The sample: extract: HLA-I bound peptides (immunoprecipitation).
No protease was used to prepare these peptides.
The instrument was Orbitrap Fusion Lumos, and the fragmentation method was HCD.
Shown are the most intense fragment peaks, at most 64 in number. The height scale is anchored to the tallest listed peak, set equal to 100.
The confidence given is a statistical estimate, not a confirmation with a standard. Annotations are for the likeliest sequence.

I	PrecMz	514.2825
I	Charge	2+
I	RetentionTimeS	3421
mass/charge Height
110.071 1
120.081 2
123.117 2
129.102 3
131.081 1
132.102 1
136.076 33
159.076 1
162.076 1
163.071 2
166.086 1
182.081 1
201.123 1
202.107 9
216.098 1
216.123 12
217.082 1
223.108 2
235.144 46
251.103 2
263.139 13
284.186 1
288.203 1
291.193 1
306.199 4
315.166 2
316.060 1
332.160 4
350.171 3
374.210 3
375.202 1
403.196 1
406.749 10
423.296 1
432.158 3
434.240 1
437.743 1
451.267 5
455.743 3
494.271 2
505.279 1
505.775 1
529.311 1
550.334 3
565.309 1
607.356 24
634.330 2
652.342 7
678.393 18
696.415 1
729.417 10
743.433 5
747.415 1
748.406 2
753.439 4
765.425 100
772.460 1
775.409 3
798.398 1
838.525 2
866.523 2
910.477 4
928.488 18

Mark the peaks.
m/z 132.10: y1
m/z 288.20: y2
m/z 451.27: y3
m/z 550.33: y4
m/z 607.36: y5
m/z 678.39: y6
m/z 765.43: y7
m/z 928.49: y8
m/z 263.14: b2
m/z 350.17: b3
m/z 434.24: y3-17
m/z 747.42: y7-18
m/z 748.41: y7-17
m/z 374.21: y7-18(2+)
m/z 910.48: y8-18
m/z 455.74: y8-18(2+)
m/z 332.16: b3-18
m/z 403.20: b4-18
m/z 235.14: a2
m/z 505.28: precursor-18(2+)
m/z 131.08: int SA-28
m/z 159.08: int SA
m/z 216.10: int SAG
m/z 223.11: int YS-28
m/z 251.10: int YS
m/z 315.17: int SAGV
m/z 136.08: imm Y

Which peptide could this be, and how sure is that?
  VYSAGVYRL, confident